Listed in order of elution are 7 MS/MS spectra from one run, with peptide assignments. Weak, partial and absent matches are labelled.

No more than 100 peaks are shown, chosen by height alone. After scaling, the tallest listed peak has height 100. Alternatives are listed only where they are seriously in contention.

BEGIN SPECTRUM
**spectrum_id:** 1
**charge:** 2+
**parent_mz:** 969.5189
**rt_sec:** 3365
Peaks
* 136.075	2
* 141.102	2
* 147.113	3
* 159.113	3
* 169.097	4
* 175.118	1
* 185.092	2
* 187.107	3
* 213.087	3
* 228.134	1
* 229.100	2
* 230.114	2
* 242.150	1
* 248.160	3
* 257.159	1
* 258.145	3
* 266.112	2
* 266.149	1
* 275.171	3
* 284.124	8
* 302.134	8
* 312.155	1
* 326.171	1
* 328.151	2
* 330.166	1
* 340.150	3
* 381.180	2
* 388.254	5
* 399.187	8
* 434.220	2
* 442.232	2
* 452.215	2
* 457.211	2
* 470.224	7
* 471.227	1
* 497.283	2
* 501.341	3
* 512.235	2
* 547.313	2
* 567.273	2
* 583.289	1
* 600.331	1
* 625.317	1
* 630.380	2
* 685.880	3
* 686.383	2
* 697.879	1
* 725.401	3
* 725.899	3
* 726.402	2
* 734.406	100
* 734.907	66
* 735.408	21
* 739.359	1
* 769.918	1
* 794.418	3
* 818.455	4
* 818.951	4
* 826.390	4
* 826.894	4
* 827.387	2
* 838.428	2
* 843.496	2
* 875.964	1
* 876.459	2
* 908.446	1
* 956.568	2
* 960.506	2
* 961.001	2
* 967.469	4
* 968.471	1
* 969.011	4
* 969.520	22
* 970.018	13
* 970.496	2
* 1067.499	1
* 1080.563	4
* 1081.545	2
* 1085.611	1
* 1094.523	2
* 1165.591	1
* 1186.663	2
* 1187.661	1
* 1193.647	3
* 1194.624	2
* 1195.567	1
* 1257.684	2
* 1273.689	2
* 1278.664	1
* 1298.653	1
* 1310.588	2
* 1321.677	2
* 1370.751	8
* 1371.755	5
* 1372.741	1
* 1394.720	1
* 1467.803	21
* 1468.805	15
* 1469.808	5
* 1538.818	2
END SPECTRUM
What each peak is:
147.113 → y1 +K
275.171 → y2 +Q
388.254 → y3 +L
501.341 → y4 +I
630.380 → y5 +E
843.496 → y7 +NV
956.568 → y8 +L
1085.611 → y9 +E
1186.663 → y10 +T
1273.689 → y11 +S
1370.751 → y12 +P
685.880 → y12²⁺
1467.803 → y13 +P
734.406 → y13²⁺
1538.818 → y14 +A
769.918 → y14²⁺
818.455 → y15²⁺ +P
875.964 → y16²⁺ +D
187.107 → b2 +SV
302.134 → b3 +D
399.187 → b4 +P
470.224 → b5 +A
567.273 → b6 +P
1094.523 → b11
257.159 → y2-H2O
258.145 → y2-NH3
725.401 → y13-H2O²⁺
169.097 → b2-H2O
284.124 → b3-H2O
381.180 → b4-H2O
452.215 → b5-H2O
159.113 → a2
442.232 → a5
960.506 → prec-NH3²⁺
969.011 → prec²⁺
185.092 → PS internal
213.087 → DP internal
228.134 → LN internal
242.150 → LQ internal
266.149 → PAP internal
312.155 → VDP internal
512.235 → PPSTE internal
625.317 → PPSTEL internal
471.227 → b5 isotope
686.383 → y12²⁺ isotope
725.899 → y13-H2O²⁺ isotope
726.402 → y13-H2O²⁺ 2nd isotope
734.907 → y13²⁺ isotope
735.408 → y13²⁺ 2nd isotope
818.951 → y15²⁺ isotope
876.459 → y16²⁺ isotope
961.001 → prec-NH3²⁺ isotope
969.520 → prec²⁺ isotope
970.018 → prec²⁺ 2nd isotope
1187.661 → y10 isotope
1371.755 → y12 isotope
1468.805 → y13 isotope
1469.808 → y13 2nd isotope
Call: SVDPAPPSTELNVEILQK via the M+1 peak (confident, 99%)
Bonds covered: 15 of 17
Organism: Psylliodes chrysocephalus

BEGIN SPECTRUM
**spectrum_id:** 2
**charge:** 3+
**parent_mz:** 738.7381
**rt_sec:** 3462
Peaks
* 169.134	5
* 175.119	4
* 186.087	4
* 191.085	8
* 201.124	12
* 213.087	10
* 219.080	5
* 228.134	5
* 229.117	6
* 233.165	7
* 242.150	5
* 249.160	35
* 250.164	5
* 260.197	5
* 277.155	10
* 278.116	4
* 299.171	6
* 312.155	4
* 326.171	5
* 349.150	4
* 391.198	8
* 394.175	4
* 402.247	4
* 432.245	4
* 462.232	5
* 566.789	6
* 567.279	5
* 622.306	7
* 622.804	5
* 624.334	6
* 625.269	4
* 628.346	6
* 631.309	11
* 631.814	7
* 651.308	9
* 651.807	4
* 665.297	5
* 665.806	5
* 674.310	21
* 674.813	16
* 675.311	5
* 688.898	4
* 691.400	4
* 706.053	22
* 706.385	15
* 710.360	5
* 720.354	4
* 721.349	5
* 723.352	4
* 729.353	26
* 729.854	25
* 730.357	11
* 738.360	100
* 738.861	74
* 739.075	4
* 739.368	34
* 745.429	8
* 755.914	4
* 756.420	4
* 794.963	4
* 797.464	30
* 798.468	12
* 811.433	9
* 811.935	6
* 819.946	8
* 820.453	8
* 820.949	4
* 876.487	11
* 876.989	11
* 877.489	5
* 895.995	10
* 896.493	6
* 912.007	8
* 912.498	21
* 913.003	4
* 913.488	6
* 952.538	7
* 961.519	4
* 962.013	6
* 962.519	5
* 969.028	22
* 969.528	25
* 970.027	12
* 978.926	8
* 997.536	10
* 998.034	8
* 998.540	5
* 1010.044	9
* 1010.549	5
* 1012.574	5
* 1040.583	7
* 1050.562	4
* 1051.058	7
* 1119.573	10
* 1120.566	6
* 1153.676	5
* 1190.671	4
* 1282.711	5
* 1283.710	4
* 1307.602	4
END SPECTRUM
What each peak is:
175.119 → y1 +R
402.247 → y3 +IN
797.464 → y7
912.498 → y8 +D
1040.583 → y9 +K
1153.676 → y10 +L
1282.711 → y11 +E
691.400 → y12²⁺ +V
755.914 → y13²⁺ +E
819.946 → y14²⁺ +Q
876.487 → y15²⁺ +L
912.007 → y16²⁺ +A
969.028 → y17²⁺ +N
1050.562 → y18²⁺ +Y
277.155 → b2 +LY
391.198 → b3 +N
462.232 → b4 +A
811.433 → y14-NH3²⁺
913.488 → b8-H2O
249.160 → a2
299.171 → NAL internal
349.150 → YNA internal
250.164 → a2 isotope
756.420 → y13²⁺ isotope
798.468 → y7 isotope
811.935 → y14-NH3²⁺ isotope
820.453 → y14²⁺ isotope
820.949 → y14²⁺ 2nd isotope
876.989 → y15²⁺ isotope
877.489 → y15²⁺ 2nd isotope
969.528 → y17²⁺ isotope
970.027 → y17²⁺ 2nd isotope
1051.058 → y18²⁺ isotope
1283.710 → y11 isotope
Call: LYNALQEVELKDPANIINR via the M+1 peak (confident, 99%)
Bonds covered: 14 of 18

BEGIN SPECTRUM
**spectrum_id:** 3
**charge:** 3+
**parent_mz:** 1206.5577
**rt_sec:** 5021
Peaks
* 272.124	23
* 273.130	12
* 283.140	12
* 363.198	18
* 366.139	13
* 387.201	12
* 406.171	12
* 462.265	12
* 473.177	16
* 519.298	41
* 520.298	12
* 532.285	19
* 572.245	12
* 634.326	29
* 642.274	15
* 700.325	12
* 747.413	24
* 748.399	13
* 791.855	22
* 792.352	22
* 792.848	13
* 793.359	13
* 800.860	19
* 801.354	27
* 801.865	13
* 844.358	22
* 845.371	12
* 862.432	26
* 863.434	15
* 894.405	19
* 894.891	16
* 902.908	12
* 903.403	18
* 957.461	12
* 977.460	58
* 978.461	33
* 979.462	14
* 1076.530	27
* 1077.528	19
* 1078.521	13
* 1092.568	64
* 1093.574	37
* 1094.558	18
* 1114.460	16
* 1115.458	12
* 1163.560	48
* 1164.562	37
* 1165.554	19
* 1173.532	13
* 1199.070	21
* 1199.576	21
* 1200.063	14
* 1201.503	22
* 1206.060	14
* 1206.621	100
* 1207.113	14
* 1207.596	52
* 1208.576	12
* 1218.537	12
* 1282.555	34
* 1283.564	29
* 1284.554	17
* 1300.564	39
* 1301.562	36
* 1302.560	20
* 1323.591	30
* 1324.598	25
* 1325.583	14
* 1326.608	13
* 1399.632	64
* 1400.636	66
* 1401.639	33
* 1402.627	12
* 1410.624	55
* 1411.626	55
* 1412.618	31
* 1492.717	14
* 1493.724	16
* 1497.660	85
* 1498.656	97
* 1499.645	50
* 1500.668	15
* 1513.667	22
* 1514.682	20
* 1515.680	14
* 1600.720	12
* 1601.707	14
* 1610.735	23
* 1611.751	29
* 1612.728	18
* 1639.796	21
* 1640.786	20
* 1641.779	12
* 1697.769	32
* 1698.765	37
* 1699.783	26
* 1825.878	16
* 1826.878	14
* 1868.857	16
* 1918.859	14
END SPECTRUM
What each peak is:
519.298 → y4
634.326 → y5 +D
747.413 → y6 +L
862.432 → y7 +D
977.460 → y8 +D
1076.530 → y9 +V
1163.560 → y10 +S
1323.591 → y11 +C(cam)
1410.624 → y12 +S
1497.660 → y13 +S
1610.735 → y14 +L
1697.769 → y15 +S
272.124 → b3 +DGV
1114.460 → b10
1201.503 → b11 +S
1300.564 → b12 +V
1399.632 → b13 +V
700.325 → b13²⁺
1513.667 → b14 +N
1600.720 → b15 +S
800.860 → b15²⁺
902.908 → b17²⁺ +FG
1199.070 → y22-NH3²⁺
1282.555 → b12-H2O
642.274 → b12-NH3²⁺
791.855 → b15-H2O²⁺
894.405 → b17-NH3²⁺
406.171 → NSFG internal
520.298 → y4 isotope
792.352 → b15-H2O²⁺ isotope
792.848 → b15-H2O²⁺ 2nd isotope
863.434 → y7 isotope
903.403 → b17²⁺ isotope
978.461 → y8 isotope
979.462 → y8 2nd isotope
1077.528 → y9 isotope
1115.458 → b10 isotope
1164.562 → y10 isotope
1199.576 → y22-NH3²⁺ isotope
1283.564 → b12-H2O isotope
1301.562 → b12 isotope
1302.560 → b12 2nd isotope
1324.598 → y11 isotope
1400.636 → b13 isotope
1401.639 → b13 2nd isotope
1411.626 → y12 isotope
1412.618 → y12 2nd isotope
1498.656 → y13 isotope
1514.682 → b14 isotope
1515.680 → b14 2nd isotope
1611.751 → y14 isotope
1698.765 → y15 isotope
Call: DGVLTMDHMNSVVNSFGLSLSSC(cam)SVDDLDC(cam)IVK via the M+3 peak (confident, 98%)
Bonds covered: 20 of 32
Organism: Psylliodes chrysocephalus

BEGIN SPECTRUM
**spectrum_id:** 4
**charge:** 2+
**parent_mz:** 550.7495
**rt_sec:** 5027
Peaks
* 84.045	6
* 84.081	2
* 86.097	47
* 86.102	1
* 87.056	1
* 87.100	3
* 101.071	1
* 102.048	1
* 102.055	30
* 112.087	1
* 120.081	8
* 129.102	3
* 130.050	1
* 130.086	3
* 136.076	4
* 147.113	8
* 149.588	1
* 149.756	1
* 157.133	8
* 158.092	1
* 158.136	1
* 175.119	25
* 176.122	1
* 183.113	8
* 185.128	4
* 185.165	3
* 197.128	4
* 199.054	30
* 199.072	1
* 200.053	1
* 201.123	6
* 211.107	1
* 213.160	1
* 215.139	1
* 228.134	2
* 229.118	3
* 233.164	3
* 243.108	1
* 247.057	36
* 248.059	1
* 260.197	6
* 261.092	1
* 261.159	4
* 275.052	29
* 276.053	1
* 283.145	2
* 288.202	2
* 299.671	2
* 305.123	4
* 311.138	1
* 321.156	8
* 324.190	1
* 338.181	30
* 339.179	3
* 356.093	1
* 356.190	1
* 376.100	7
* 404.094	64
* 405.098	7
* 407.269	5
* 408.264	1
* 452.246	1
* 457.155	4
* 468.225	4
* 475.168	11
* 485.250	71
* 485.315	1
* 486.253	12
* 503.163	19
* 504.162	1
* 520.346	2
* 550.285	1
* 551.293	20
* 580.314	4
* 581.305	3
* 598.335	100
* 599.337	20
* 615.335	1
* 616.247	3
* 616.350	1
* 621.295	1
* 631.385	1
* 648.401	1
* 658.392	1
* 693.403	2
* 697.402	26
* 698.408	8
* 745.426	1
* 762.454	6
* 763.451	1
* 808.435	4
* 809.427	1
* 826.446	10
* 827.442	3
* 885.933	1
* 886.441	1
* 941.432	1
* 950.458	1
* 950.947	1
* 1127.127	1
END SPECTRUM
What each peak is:
175.119 → y1 +R
338.181 → y2 +Y
485.250 → y3 +F
598.335 → y4 +L
299.671 → y4²⁺
697.402 → y5 +V
826.446 → y6 +E
275.052 → b2 +C(pyrocam)M
404.094 → b3 +E
503.163 → b4 +V
616.247 → b5 +L
158.092 → y1-NH3
321.156 → y2-NH3
468.225 → y3-NH3
581.305 → y4-NH3
808.435 → y6-H2O
247.057 → a2
376.100 → a3
475.168 → a4
185.165 → VL-CO internal
201.123 → EV-CO internal
211.107 → EV-H2O internal
213.160 → VL internal
229.118 → EV internal
233.164 → LF-CO internal
261.092 → ME internal
261.159 → LF internal
283.145 → FY-CO internal
311.138 → FY internal
84.045 → imm(E-H2O)
86.097 → imm(L/I)
102.055 → imm(E)
112.087 → imm(R-NH3)
120.081 → imm(F)
136.076 → imm(Y)
87.100 → imm(L/I) isotope
176.122 → y1 isotope
248.059 → a2 isotope
276.053 → b2 isotope
405.098 → b3 isotope
486.253 → y3 isotope
504.162 → b4 isotope
599.337 → y4 isotope
698.408 → y5 isotope
827.442 → y6 isotope
Call: C(pyrocam)MEVLFYR (likely, 75%); alternatively another sequence or form (unlikely, 25%)

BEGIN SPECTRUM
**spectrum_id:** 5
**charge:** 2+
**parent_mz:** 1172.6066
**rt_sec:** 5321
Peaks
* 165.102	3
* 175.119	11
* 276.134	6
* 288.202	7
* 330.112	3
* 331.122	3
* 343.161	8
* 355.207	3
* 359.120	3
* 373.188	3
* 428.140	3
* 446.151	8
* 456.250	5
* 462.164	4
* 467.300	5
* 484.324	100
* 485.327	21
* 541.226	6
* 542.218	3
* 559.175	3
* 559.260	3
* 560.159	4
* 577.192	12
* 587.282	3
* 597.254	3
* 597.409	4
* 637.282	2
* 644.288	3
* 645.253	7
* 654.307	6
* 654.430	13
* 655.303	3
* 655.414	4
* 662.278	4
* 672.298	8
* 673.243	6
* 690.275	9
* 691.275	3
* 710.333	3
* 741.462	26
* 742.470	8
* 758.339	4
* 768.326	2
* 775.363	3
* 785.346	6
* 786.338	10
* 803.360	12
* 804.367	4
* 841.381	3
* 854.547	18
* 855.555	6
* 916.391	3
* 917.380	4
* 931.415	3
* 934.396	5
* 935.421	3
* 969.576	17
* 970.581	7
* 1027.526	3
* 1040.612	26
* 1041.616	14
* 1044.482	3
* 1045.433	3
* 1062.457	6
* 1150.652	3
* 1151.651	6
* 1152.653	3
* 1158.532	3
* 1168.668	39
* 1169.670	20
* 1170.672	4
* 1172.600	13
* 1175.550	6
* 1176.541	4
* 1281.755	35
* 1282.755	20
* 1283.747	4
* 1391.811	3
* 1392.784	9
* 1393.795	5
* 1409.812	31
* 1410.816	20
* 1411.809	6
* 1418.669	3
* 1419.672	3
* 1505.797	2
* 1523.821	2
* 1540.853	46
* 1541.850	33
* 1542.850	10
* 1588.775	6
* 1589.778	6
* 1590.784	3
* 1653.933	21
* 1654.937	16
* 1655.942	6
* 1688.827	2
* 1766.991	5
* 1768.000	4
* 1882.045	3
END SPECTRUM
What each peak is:
175.119 → y1 +R
288.202 → y2 +I
484.324 → y4 +PV
597.409 → y5 +I
654.430 → y6 +G
741.462 → y7 +S
854.547 → y8 +I
969.576 → y9 +D
1040.612 → y10 +A
1168.668 → y11 +Q
1281.755 → y12 +L
1409.812 → y13 +Q
1540.853 → y14 +M
1653.933 → y15 +L
1882.045 → y17 +DL
462.164 → b4
577.192 → b5 +D
690.275 → b6 +L
803.360 → b7 +L
934.396 → b8 +M
1062.457 → b9 +Q
1175.550 → b10 +L
467.300 → y4-NH3
1150.652 → y11-H2O
1151.651 → y11-NH3
1391.811 → y13-H2O
1392.784 → y13-NH3
1523.821 → y14-NH3
330.112 → b3-H2O
559.175 → b5-H2O
673.243 → b6-NH3
785.346 → b7-H2O
786.338 → b7-NH3
916.391 → b8-H2O
917.380 → b8-NH3
1045.433 → b9-NH3
662.278 → a6
775.363 → a7
331.122 → SEN internal
343.161 → NDL internal
359.120 → END internal
373.188 → LMQ internal
446.151 → SEND internal
485.327 → y4 isotope
691.275 → b6 isotope
742.470 → y7 isotope
804.367 → b7 isotope
855.555 → y8 isotope
970.581 → y9 isotope
1041.616 → y10 isotope
1152.653 → y11-NH3 isotope
1169.670 → y11 isotope
1170.672 → y11 2nd isotope
1282.755 → y12 isotope
1283.747 → y12 2nd isotope
1393.795 → y13-NH3 isotope
1410.816 → y13 isotope
1411.809 → y13 2nd isotope
1541.850 → y14 isotope
1542.850 → y14 2nd isotope
1654.937 → y15 isotope
1655.942 → y15 2nd isotope
Call: MSENDLLMQLQADISGIPVIR via the M+1 peak (confident, 99%)
Bonds covered: 16 of 20
Organism: Psylliodes chrysocephalus

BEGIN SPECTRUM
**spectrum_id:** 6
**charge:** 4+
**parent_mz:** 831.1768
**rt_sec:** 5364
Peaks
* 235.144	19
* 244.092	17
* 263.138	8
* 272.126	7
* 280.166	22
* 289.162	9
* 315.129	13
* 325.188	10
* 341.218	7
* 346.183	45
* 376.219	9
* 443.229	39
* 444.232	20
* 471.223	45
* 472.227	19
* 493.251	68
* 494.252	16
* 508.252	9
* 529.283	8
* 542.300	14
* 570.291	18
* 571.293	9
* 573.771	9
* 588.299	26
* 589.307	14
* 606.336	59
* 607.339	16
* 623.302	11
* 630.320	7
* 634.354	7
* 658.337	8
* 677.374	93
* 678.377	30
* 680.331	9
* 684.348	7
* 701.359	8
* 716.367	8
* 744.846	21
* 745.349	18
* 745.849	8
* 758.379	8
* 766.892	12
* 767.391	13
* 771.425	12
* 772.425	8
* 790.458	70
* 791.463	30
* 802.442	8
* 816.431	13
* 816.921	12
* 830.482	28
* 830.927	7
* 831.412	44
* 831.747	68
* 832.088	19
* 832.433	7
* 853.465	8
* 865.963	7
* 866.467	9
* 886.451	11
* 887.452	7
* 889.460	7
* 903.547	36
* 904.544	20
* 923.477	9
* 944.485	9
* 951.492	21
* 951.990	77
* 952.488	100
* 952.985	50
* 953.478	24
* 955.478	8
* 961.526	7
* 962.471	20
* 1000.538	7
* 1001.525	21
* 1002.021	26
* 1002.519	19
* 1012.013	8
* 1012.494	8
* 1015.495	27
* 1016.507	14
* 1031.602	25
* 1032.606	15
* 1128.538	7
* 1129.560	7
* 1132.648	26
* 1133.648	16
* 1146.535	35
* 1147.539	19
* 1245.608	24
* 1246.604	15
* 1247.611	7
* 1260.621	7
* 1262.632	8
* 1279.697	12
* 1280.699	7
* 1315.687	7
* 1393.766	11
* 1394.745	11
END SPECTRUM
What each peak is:
289.162 → y2 +NR
346.183 → y3 +G
493.251 → y4 +F
606.336 → y5 +L
677.374 → y6 +A
790.458 → y7 +L
903.547 → y8 +L
1031.602 → y9 +Q
1132.648 → y10 +T
1393.766 → y12 +NF
658.337 → b6
771.425 → b7 +L
886.451 → b8 +D
1015.495 → b9 +E
508.252 → b9²⁺
1146.535 → b10 +M
573.771 → b10²⁺
1245.608 → b11 +V
623.302 → b11²⁺
680.331 → b12²⁺ +N
744.846 → b13²⁺ +E
1128.538 → b10-H2O
1012.494 → b19-H2O²⁺
830.927 → prec⁴⁺
244.092 → NE internal
315.129 → NEA internal
325.188 → PIN internal
701.359 → PINFTQ internal
494.252 → y4 isotope
607.339 → y5 isotope
678.377 → y6 isotope
745.349 → b13²⁺ isotope
745.849 → b13²⁺ 2nd isotope
772.425 → b7 isotope
791.463 → y7 isotope
887.452 → b8 isotope
904.544 → y8 isotope
1016.507 → b9 isotope
1032.606 → y9 isotope
1133.648 → y10 isotope
1147.539 → b10 isotope
1246.604 → b11 isotope
1247.611 → b11 2nd isotope
Call: LASEKELDEMVNEATGPINFTQLLALFGNR via the M+1 peak (probable, 95%)
Bonds covered: 18 of 29
Organism: Psylliodes chrysocephalus

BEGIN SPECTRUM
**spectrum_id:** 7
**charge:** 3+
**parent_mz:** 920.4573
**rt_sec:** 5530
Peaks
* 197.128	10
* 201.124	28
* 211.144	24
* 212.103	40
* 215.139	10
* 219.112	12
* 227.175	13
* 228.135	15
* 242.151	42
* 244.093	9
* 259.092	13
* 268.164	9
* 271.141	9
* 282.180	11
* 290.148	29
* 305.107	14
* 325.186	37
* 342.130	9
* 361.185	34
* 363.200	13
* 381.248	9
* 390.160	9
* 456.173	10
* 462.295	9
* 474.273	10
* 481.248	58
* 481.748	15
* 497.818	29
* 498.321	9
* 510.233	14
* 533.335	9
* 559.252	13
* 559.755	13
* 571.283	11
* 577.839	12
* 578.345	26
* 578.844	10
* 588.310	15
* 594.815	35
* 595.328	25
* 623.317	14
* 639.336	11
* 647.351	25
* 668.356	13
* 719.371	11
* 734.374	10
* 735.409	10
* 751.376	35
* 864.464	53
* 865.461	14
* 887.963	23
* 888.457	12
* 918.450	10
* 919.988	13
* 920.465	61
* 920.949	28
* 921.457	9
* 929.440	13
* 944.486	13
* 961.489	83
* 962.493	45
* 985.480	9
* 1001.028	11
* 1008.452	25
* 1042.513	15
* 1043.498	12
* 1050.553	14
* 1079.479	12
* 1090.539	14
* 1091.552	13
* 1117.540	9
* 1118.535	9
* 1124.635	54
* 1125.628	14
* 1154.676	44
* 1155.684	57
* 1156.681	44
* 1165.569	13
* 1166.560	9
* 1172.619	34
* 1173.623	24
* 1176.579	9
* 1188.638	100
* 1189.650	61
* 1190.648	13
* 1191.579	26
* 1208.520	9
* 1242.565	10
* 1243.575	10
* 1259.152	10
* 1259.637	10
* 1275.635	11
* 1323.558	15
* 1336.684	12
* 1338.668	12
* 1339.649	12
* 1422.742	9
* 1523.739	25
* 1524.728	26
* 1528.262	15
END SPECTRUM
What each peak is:
363.200 → y3 +STR
510.233 → y4 +M(ox)
623.317 → y5 +L
751.376 → y6 +Q
864.464 → y7 +L
1188.638 → y10 +PNI
594.815 → y10²⁺
668.356 → y11²⁺ +F
219.112 → b2 +FA
290.148 → b3 +A
361.185 → b4 +A
474.273 → b5 +I
588.310 → b6 +N
929.440 → b9 +PED
1042.513 → b10 +L
1124.635 → y10-CH4SO
571.283 → b6-NH3
1242.565 → b12-H2O
1243.575 → b12-NH3
325.186 → INP internal
342.130 → PED internal
456.173 → NPED internal
865.461 → y7 isotope
1189.650 → y10 isotope
1190.648 → y10 2nd isotope
Call: FAAAINPEDLMSYFPNILQLM(ox)STR via the M+1 peak (confident, 99%)
Bonds covered: 14 of 23
Organism: Psylliodes chrysocephalus

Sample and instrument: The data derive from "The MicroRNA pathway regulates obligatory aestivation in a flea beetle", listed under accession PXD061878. The material is from Psylliodes chrysocephalus. Conditions of this sample: material: whole body, adult females (pool of 4). The digest was prepared with trypsin. Instrument used: Q Exactive. Fragmentation used: HCD.